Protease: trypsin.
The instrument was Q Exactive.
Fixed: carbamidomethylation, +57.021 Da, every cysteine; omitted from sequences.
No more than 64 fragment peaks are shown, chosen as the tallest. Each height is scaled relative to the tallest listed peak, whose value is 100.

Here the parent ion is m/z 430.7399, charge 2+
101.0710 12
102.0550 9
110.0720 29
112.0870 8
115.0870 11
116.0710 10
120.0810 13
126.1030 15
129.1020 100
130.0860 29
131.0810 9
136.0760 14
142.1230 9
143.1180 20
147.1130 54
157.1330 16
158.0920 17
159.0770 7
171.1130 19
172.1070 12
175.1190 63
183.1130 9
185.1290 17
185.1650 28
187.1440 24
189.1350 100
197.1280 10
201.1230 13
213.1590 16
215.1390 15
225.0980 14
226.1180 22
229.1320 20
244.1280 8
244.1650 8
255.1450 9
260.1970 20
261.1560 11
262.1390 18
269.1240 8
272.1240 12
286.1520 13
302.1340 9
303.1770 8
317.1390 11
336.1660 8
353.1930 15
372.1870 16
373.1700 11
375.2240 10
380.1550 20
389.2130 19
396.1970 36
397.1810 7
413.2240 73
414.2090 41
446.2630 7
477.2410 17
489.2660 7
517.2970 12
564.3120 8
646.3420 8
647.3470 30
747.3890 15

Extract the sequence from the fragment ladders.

The precursor has m/z 430.7399 and charge 2+, which gives a neutral mass of 859.465 Da.

y ions in order from the C-terminus, measured from water plus a proton (19.018):
y1 147.1130: +128.0952 = K
y2 262.1390: +115.0260 = D
y3 375.2240: +113.0850 = L/I
y4 446.2630: +71.0390 = A
y5 517.2970: +71.0340 = A
y6 646.3420: +129.0450 = E
y7 747.3890: +101.0470 = T
How far from the last y ion to MH+? 113.08 = L/I

Spectrum assigned to ITEAAIDK (calc. 859.465 Da). Note that the steps do not separate L from I.

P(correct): 99%
Explained peaks: y1 = 147.11; y2 = 262.14; y3 = 375.22; y4 = 446.26; y5 = 517.30; y6 = 646.34; y7 = 747.39; b2 = 215.14; y1-H2O = 129.10; y1-NH3 = 130.09; y2-H2O = 244.13; b2-H2O = 197.13; a2 = 187.14; Imm-E = 102.06